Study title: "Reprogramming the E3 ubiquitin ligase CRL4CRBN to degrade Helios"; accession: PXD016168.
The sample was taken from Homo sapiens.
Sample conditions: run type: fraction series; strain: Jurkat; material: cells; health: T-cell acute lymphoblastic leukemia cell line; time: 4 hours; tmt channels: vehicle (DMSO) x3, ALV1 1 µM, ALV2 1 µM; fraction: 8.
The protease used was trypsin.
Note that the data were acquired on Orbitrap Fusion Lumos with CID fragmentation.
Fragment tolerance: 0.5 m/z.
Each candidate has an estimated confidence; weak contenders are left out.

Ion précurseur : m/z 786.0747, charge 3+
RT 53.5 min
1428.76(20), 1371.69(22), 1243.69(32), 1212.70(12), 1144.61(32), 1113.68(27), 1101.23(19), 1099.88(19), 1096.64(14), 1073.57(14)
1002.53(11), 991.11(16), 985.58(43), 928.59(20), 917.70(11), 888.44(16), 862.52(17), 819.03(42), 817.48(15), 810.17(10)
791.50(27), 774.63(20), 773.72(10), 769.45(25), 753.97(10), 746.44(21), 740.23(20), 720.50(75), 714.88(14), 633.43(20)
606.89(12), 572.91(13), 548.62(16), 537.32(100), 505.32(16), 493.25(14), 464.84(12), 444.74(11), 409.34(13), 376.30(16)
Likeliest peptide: (tmt)-NLC(cam)EAANAAVQGHASQEK(tmt) [firm]
Monoisotopic mass: 2355.2007 Da
Precursor error: +0.7 ppm
Share of listed intensity explained: 85%
Backbone bonds with an ion: 14 of 17
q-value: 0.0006
From protein: Talin-1 (TLN1, Q9Y490)
Protein positions: 2406-2423
Peptide ends: one end was not made by the enzyme
Fragment assignments:
376.30 → y1
409.34 → b5++
444.74 → b6++
464.84 → y6++
505.32 → y2
537.32 → b8++ or y14+++
572.91 → b9++
606.89 → y9++
633.43 → y3
714.88 → b12++
720.50 → y4
746.44 → b4
774.63 → b13-H2O++
791.50 → y5
810.17 → b14-H2O++
817.48 → b5
819.03 → b14++
862.52 → b15++
888.44 → b6
917.70 → b16-H2O++
928.59 → y6
985.58 → y7
991.11 → b17++
1002.53 → b7
1073.57 → b8
1096.64 → y8-NH3
1113.68 → y8
1144.61 → b9
1212.70 → y9
1243.69 → b10
1371.69 → b11
1428.76 → b12